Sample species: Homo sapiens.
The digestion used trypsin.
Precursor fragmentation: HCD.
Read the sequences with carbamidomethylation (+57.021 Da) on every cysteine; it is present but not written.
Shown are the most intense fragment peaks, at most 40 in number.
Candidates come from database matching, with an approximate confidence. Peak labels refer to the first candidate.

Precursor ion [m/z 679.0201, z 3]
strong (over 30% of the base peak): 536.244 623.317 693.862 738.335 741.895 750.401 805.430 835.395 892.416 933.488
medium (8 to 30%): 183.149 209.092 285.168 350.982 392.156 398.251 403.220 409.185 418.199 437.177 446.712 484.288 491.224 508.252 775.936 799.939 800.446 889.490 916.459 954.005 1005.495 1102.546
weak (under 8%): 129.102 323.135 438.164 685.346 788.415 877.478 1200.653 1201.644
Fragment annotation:
623.32	y6
738.34	y7
835.40	y8
418.20	y8²⁺
892.42	y9
446.71	y9²⁺
1005.50	y10
1102.55	y11
693.86	y13²⁺
750.40	y14²⁺
799.94	y15²⁺
209.09	b2
323.14	b3
437.18	b4
536.24	b5
805.43	b7
403.22	b7²⁺
933.49	b8
1200.65	b11
129.10	y1-H2O
685.35	y13-NH3²⁺
741.90	y14-NH3²⁺
954.01	y18-NH3²⁺
788.42	b7-NH3
916.46	b8-NH3
409.19	a4
508.25	a5
285.17	internal RQ
398.25	internal IRQ
800.45	y15²⁺ 13C
Peptide matches:
* [-17.0265]-QPNNVIRQPLGPDGSQGFK | 99%
Elemental formula: C89H139N27O28; Monoisotopic mass: 2034.0283 Da; Share of listed intensity explained: 85%; Bonds covered: 12 of 18; Organism: Homo sapiens; Observed mass: 2034.038 Da; Order taken from the database: Q1-P2, G14-K19